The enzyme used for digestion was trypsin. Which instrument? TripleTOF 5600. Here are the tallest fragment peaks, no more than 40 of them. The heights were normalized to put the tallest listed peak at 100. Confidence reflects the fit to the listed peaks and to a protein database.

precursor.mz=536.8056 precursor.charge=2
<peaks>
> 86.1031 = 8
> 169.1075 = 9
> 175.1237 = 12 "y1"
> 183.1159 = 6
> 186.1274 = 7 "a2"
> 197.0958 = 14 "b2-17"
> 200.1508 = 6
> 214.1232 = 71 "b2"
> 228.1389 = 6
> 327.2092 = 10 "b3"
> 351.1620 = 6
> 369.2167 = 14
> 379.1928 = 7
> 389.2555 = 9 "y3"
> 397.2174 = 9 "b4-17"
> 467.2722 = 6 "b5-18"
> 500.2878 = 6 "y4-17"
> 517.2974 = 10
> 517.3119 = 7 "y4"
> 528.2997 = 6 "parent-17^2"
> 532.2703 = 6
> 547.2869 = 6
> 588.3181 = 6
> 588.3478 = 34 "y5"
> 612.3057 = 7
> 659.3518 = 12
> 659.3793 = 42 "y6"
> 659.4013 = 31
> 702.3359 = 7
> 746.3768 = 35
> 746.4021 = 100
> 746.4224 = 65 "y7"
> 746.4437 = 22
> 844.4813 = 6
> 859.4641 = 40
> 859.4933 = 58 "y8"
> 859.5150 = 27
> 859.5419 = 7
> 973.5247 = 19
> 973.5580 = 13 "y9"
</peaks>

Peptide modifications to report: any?
No, none to report.

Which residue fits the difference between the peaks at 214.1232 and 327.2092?
The gap comes to 113.0860. The residue that fits is leucine or isoleucine (L/I), residue mass 113.0841.

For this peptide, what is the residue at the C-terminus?
Arginine, i.e. R.

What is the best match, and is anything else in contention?
VNLSAAQTLR 0.99